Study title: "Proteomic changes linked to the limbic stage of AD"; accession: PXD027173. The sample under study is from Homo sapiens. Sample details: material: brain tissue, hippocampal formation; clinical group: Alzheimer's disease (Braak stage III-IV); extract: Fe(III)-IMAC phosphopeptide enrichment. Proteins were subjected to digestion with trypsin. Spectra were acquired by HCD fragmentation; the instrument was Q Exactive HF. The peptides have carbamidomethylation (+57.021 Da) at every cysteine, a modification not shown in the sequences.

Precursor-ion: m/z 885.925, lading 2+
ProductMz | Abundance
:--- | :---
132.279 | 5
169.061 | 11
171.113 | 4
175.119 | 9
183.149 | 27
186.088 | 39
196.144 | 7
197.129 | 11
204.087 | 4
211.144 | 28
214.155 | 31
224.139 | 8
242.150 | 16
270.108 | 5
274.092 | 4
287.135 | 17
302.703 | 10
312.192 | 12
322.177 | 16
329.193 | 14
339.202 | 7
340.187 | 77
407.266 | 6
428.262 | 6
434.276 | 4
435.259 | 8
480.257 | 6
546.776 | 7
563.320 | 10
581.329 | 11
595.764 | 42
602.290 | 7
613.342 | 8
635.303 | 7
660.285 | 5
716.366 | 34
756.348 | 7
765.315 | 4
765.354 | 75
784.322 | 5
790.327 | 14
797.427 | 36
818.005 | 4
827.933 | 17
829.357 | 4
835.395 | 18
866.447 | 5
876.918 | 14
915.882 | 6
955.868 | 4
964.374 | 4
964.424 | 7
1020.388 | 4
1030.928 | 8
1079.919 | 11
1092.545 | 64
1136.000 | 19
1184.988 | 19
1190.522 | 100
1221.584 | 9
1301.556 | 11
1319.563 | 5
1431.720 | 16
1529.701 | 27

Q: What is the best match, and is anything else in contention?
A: QLPLEPES[Phospho]PSGQVGPR
How sure: 99%

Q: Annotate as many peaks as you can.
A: y1+ 175.119, internal LP-CO 183.149, internal GQ 186.088, internal LP 211.144, a2+ 214.155, b2-H2O+ 224.139, b2+ 242.150, b3-NH3+ 322.177, y3+ 329.193, b3+ 339.202, internal PLE 340.187, y4+ 428.262, b4-H2O+ 434.276, b4-NH3+ 435.259, y11-H3PO4++ 546.776, b5-H2O+ 563.320, b5+ 581.329, y11++ 595.764, y6+ 613.342, y12++ 660.285, y14-H3PO4++ 716.366, y14-H2O++ 756.348, y14++ 765.354, y8+ 797.427, y9-H3PO4+ 866.447, p-H2O++ 876.918, y9+ 964.424, y11-H3PO4+ 1092.545, y11+ 1190.522, y12-H3PO4+ 1221.584, y12-H2O+ 1301.556, y12+ 1319.563, y14-H3PO4+ 1431.720, y14+ 1529.701